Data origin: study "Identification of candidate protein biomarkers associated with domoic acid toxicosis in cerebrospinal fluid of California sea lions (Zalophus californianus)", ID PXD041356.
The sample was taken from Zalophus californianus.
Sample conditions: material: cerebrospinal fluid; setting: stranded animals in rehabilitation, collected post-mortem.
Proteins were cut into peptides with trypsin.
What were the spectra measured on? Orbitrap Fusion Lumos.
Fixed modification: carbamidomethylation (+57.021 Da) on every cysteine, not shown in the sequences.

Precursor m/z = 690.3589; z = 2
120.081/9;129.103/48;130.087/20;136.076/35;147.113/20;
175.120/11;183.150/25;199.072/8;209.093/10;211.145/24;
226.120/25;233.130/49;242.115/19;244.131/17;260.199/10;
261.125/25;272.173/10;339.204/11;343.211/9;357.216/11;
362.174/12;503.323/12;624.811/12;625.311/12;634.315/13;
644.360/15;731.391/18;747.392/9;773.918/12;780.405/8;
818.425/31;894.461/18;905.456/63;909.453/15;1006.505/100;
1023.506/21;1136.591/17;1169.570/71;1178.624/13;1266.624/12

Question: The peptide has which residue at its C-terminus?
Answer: It is arginine (R).

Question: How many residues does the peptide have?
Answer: It contains 13 residues.

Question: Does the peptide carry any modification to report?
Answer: Modifications to report: none.

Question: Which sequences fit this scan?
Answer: LPYTSSSGLMAPR
Probability: 0.99
Other possibilities: none

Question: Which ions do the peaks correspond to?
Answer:
1006.505: y10
1169.570: y11
905.456: y9
233.130: int. PY-CO
136.076: Y immonium
818.425: y8
261.125: int. PY
183.150: a2
211.145: b2
731.391: y7
644.360: y6
625.311: y12-H2O++ isotope
624.811: y12-H2O++
1266.624: y12
362.174: int. PYT
175.120: y1
272.173: y2
343.211: y3
Probable second peptide in the scan: DKLEFEDGSVLK (2+, m/z 690.36): y1 147.113, b2 244.131, y2 260.199, b3 357.216, y5 503.323, y7 747.392, y8 894.461, y9 1023.506, y10 1136.591